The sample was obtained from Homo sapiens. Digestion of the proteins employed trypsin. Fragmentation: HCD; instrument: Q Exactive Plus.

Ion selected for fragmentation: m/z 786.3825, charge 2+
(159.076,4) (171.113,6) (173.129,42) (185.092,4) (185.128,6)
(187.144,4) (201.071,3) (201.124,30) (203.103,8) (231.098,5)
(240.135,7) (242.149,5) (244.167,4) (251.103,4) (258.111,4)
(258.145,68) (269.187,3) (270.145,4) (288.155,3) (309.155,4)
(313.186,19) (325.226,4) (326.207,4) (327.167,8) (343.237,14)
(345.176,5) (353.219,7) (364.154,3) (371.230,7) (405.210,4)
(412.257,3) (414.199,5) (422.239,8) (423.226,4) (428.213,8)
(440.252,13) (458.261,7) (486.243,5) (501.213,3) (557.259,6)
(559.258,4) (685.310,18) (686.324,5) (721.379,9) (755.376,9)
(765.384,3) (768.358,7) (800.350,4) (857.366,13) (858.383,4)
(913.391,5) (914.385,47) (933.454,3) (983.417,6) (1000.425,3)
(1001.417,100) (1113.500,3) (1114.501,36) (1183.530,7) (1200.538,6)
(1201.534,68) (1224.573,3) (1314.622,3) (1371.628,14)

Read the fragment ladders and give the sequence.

The precursor, m/z 786.3825 with charge state 2+, has neutral mass 1570.750 Da.

y-ion series, C-terminus onward, starting at 19.018 (water plus a proton):
y1 185.128: +166.110 = R(+10.01)
y2 242.149: +57.021 = G
y3 313.186: +71.037 = A
y4 428.213: +115.027 = D
y5 557.259: +129.046 = E
y6 685.310: +128.051 = Q
y7 800.350: +115.040 = D
y8 857.366: +57.016 = G
y9 914.385: +57.019 = G
y10 1001.417: +87.032 = S
y11 1114.501: +113.084 = L/I
y12 1201.534: +87.033 = S
y13 1314.622: +113.088 = L/I
y14 1371.628: +57.006 = G
How far from the last y ion to MH+? 200.13 = a gap that fits L/I + S, or T + V (order open)

b series, read from the N-terminus, beginning at a proton (1.007):
b2 201.124: +200.117 = a gap that fits L/I + S, or T + V (order open)
b3 258.145: +57.021 = G
b4 371.230: +113.085 = L/I
b5 458.261: +87.031 = S

So far the sequence reads [200.117 Da]GLSLSGGDQEDAGR(+10), with masses in place of the unread parts. L is written for L/I.

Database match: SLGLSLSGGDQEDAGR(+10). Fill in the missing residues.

200.117 = SL (calculated 200.116)
Peptide mass: 1570.746 Da (calculated).

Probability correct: 0.99
Marked peaks:
185.13 → y1+
242.15 → y2+
313.19 → y3+
428.21 → y4+
557.26 → y5+
685.31 → y6+
800.35 → y7+
857.37 → y8+
914.39 → y9+
1001.42 → y10+
501.21 → y10++
1114.50 → y11+
1201.53 → y12+
1314.62 → y13+
1371.63 → y14+
686.32 → y14++
201.12 → b2+
258.15 → b3+
371.23 → b4+
458.26 → b5+
1183.53 → y12-H2O+
240.14 → b3-H2O+
353.22 → b4-H2O+
440.25 → b5-H2O+
173.13 → a2+
343.24 → a4+
171.11 → LG internal
258.11 → QE internal
270.15 → SLS-H2O internal
288.16 → SLS internal
345.18 → SLSG internal